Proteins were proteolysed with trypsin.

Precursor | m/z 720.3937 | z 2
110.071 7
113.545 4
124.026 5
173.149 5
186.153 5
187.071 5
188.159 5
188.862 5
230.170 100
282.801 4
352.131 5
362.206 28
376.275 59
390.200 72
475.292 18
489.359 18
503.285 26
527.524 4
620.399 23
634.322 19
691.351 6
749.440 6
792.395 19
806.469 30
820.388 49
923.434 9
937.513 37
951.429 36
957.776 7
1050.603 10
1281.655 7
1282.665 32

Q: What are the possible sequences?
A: (tmt)-C(cam)IMGEMIK(tmt)
Probability correct: 0.99

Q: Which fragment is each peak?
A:
int(GE)	187.071
intact tag	230.170
a1	362.206
y1	376.275
b1	390.200
a2	475.292
y2	489.359
b2	503.285
y3	620.399
b3	634.322
b4	691.351
y4	749.440
a5	792.395
y5	806.469
b5	820.388
a6	923.434
y6	937.513
b6	951.429

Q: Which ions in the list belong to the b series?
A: b1, b2, b3, b4, b5 and b6.